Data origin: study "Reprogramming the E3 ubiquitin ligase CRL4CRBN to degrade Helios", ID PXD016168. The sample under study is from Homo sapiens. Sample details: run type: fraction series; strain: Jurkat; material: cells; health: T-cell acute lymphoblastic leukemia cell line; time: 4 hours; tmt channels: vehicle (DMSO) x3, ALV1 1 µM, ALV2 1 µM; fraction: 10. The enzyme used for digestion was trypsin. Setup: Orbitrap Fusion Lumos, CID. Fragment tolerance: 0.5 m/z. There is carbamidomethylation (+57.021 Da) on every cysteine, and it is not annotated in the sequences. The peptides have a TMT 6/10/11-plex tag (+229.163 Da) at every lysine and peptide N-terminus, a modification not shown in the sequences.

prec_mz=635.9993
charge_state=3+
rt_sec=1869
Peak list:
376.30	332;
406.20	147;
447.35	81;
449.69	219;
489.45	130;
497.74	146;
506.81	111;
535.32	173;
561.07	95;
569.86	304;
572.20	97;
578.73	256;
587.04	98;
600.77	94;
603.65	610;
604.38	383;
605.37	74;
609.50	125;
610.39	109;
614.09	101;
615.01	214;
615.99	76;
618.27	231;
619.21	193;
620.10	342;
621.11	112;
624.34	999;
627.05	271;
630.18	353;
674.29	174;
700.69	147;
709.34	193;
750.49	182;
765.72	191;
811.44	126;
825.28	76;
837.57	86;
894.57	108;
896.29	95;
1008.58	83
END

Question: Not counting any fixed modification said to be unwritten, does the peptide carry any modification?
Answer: No.

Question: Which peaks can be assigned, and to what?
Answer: 376.30 = y1 +K | 489.45 = y2 +L | 750.49 = y4 +FN | 837.57 = y5 +S | 894.57 = y6 +G | 1008.58 = y7 +N | 811.44 = b5 | 406.20 = b5^2+ | 449.69 = b6^2+ +S | 506.81 = b7^2+ +N | 535.32 = b8^2+ +G | 578.73 = b9^2+ +S | 497.74 = b7-H2O^2+ | 569.86 = b9-H2O^2+ | 674.29 = b4 or y10^2+ | 630.18 = precursor-H2O^3+

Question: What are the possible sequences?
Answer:
* QNSDHSNGSFNLK - 0.99

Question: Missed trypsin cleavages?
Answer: No missed cleavages.

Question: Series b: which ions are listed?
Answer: b5, b6, b7, b8 and b9.

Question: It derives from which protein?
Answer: Transcription initiation factor IIE subunit beta (GTF2E2, P29084), residues 53 to 65.